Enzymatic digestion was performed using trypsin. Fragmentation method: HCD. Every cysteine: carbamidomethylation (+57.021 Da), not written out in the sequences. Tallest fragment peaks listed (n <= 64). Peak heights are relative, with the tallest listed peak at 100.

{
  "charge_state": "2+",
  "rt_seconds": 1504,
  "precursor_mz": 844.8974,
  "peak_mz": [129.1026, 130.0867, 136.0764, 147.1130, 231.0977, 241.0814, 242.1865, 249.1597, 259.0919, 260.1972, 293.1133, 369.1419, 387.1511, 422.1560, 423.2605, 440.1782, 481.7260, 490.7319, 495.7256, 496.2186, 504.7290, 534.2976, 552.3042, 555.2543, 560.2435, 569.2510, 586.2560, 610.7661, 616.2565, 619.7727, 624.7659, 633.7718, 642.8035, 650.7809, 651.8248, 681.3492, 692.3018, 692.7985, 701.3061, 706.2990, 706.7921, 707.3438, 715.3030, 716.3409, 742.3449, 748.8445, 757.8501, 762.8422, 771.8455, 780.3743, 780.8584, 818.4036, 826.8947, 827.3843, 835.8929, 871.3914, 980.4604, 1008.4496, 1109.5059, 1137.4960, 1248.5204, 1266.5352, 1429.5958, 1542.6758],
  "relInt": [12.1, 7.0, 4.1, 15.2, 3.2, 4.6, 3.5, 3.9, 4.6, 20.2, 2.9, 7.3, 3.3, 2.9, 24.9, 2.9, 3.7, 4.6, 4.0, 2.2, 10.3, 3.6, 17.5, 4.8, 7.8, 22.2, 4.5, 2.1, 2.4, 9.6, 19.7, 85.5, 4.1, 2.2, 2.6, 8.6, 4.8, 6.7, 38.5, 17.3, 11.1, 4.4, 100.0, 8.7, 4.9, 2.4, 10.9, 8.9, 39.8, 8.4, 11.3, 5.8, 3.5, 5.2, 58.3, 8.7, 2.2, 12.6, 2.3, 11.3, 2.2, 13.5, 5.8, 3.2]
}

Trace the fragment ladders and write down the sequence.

With m/z 844.8974 and charge 2+, the precursor has a neutral mass of 1687.780 Da.

Reading from the C-terminal end, the y series starts at water plus a proton (19.018):
y1 147.1130: +128.0952 = K
y2 260.1972: +113.0842 = L/I
y3 423.2605: +163.0633 = Y
y4 552.3042: +129.0437 = E
y5 681.3492: +129.0450 = E
y6 818.4036: +137.0544 = H
From the final y ion to the whole peptide (MH+): 870.38 = residues not identified by this step

b series, N-terminal end first, starting from the mass of a proton (1.007):
b2 259.0919: +258.0846 = tentatively E + E
b3 387.1511: +128.0592 = Q
b(n) 742.3449: +355.1938 = residues not identified by this step
b(n) 871.3914: +129.0465 = E
b(n) 1008.4496: +137.0582 = H
b(n) 1137.4960: +129.0464 = E
b(n) 1266.5352: +129.0392 = E
b(n) 1429.5958: +163.0606 = Y
b(n) 1542.6758: +113.0800 = L/I
(MH+ - H2O) less the final b ion: 128.10 = K

The steps fix (258.0846 Da)Q(355.1938 Da)EHEEYLK, where a mass stands for residues that they leave open. L stands for leucine or isoleucine, which have the same mass.

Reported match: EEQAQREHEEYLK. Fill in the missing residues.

258.0846 = EE (calculated 258.085)
355.1938 = AQR (calculated 355.197)
Calculated mass 1687.780 Da; observed 1687.780 Da.

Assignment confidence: confident
Explained peaks:
y1: 147.1130
y2: 260.1972
y3: 423.2605
y4: 552.3042
y5: 681.3492
y6: 818.4036
y10²⁺: 651.8248
y12²⁺: 780.3743
b2: 259.0919
b3: 387.1511
b6: 742.3449
b7: 871.3914
b8: 1008.4496
b8²⁺: 504.7290
b9: 1137.4960
b9²⁺: 569.2510
b10: 1266.5352
b10²⁺: 633.7718
b11: 1429.5958
b11²⁺: 715.3030
b12: 1542.6758
b12²⁺: 771.8455
y1-H2O: 129.1026
y1-NH3: 130.0867
y2-H2O: 242.1865
y4-H2O: 534.2976
y11-NH3²⁺: 707.3438
b2-H2O: 241.0814
b3-H2O: 369.1419
b4-H2O: 440.1782
b8-H2O²⁺: 495.7256
b8-NH3²⁺: 496.2186
b9-H2O²⁺: 560.2435
b10-H2O: 1248.5204
b10-H2O²⁺: 624.7659
b11-H2O²⁺: 706.2990
b11-NH3²⁺: 706.7921
b12-H2O²⁺: 762.8422
a2: 231.0977
a8: 980.4604
p-H2O²⁺: 835.8929
int(EY): 293.1133
int(EEY): 422.1560
Imm-Y: 136.0764